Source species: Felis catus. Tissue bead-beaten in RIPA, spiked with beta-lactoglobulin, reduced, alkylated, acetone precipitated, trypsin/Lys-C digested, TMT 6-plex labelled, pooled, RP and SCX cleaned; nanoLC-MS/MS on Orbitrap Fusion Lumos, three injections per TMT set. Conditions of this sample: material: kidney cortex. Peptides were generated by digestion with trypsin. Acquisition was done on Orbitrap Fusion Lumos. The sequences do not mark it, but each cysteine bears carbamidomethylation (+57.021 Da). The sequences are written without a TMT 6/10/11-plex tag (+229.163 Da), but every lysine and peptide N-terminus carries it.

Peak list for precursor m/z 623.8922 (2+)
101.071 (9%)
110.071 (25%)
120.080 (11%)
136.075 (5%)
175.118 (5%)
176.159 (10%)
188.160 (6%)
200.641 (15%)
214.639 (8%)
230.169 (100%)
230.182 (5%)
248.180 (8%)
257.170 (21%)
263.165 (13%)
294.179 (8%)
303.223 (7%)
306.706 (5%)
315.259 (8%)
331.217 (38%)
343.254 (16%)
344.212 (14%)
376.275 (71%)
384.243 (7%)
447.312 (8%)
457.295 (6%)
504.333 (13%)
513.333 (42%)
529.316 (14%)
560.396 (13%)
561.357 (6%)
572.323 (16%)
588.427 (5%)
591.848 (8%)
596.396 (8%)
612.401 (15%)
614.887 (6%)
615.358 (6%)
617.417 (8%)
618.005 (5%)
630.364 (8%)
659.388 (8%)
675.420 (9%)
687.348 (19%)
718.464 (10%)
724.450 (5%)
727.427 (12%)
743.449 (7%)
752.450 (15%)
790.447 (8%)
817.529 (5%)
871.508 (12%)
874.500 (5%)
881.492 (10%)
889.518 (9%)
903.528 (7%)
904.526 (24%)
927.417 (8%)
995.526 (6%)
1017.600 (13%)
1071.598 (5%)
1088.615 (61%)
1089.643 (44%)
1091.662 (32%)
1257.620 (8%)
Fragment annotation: y1+ +K at 376.275, y2+ +Q at 504.333, y3+ +L at 617.417, y4+ +T at 718.464, y6+ +GE at 904.526, b1+ +L at 343.254, b3+ +GE at 529.316, b4+ +T at 630.364, b5+ +L at 743.449, b6+ +Q at 871.508, a1+ at 315.259, parent-H2O++ at 614.887, imm(Q) at 101.071, cleaved tag at 230.169
Proposed peptides: {"LGETLQK": "confident"}
PTMs: only the fixed ones; Monoisotopic mass: 1245.7698 Da; Precursor error: +0.0 ppm; Bonds covered: 5 of 6; Observed mass: 1245.770 Da; Order not shown by the fragments: G2-E3